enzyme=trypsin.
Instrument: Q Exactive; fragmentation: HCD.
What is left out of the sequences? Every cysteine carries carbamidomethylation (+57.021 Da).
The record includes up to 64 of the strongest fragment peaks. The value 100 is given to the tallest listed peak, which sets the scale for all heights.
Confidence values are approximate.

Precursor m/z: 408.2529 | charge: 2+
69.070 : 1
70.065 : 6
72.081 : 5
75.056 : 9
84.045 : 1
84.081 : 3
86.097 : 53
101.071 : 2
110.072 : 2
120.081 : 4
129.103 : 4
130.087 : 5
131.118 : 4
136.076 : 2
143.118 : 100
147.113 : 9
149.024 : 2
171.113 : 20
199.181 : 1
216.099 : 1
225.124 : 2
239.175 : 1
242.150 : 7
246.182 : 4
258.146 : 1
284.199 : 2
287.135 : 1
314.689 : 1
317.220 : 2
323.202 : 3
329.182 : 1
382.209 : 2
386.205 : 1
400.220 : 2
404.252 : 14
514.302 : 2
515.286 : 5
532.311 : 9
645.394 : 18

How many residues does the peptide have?
A total of 8 residues.

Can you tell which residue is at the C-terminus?
The residue is lysine (K).

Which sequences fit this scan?
- GILQSAVK [near certain, 99%]

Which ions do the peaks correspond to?
147.11 → y1
246.18 → y2
317.22 → y3
404.25 → y4
532.31 → y5
645.39 → y6
323.20 → y6^2
171.11 → b2
284.20 → b3
129.10 → y1-H2O
130.09 → y1-NH3
514.30 → y5-H2O
515.29 → y5-NH3
258.15 → y5-NH3^2
314.69 → y6-NH3^2
143.12 → a2
216.10 → internal QS
242.15 → internal LQ
287.14 → internal QSA
329.18 → internal LQS
386.21 → internal QSAV
400.22 → internal LQSA
72.08 → Imm-V
84.05 → Imm-Q-NH3
84.08 → Imm-K-NH3
86.10 → Imm-L/I
101.07 → Imm-Q

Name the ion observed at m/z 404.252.
Assignment for m/z 404.252: y4, i.e. the last 4 residues (SAVK), charge 1+.

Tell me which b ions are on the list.
b2 and b3.